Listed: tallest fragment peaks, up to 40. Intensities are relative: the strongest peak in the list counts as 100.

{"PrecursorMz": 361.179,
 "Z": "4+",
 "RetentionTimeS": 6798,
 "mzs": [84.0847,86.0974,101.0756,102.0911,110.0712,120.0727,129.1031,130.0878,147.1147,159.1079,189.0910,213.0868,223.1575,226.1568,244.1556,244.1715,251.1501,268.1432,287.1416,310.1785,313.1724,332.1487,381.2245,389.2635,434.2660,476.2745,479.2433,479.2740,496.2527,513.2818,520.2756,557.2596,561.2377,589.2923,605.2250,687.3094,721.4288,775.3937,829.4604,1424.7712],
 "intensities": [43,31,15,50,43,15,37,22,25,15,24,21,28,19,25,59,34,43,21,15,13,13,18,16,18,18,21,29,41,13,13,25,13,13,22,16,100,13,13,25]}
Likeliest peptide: LSEDEFIEFANK (0.60) or ETATPLSSSGEAYK as its M+1 isotope (0.10)
Observed mass: 1440.687 Da
Fragment matches under the best match: L/I immonium at 86.0974, y1-H2O at 129.1031, y1-NH3 at 130.0878, y1 at 147.1147, y4 at 479.2740

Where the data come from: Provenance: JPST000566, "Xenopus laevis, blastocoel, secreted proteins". The sample was taken from Xenopus laevis. Peptides were produced with trypsin as the protease.